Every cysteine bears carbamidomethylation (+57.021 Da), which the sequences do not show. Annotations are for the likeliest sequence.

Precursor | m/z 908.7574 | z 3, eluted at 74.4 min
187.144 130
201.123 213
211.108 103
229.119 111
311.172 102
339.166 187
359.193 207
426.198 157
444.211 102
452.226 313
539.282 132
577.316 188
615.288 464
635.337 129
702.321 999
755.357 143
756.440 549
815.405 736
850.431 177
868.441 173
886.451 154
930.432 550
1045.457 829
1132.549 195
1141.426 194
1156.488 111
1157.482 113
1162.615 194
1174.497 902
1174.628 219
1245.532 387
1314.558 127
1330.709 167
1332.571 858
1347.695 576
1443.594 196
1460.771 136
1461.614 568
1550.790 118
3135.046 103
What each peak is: 201.123 a2, 211.108 b2-H2O, 229.119 b2, 339.166 b4-H2O, 426.198 b5-H2O, 444.211 b5, 452.226 y3, 615.288 y4, 702.321 y5, 755.357 b8-H2O, 815.405 y6, 868.441 b9-H2O, 886.451 b9, 930.432 y7, 1045.457 y8, 1132.549 b11-H2O, 1156.488 y9-H2O, 1157.482 y9-NH3, 1174.497 y9, 1245.532 y10, 1314.558 y11-H2O, 1332.571 y11, 1443.594 y12-H2O, 1461.614 y12
Suggested sequence: EVGASVETIYTIESAEDDLSYYNR [0.99]
Calculated monoisotopic mass: 2723.2450 Da | Error: +2.0 ppm | Bond coverage: 13 of 23 | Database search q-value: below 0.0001 | From protein: ABC transporter substrate-binding protein (FUT82_09415, A0A0B7GXI0) | Order not fixed by the main ion series: E1-V2, G3-S5, V6-I9, Y10-I12, Y22-R24

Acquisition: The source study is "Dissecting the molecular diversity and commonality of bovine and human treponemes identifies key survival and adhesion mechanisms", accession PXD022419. Proteins were proteolysed with trypsin. Spectra were acquired on Q Exactive.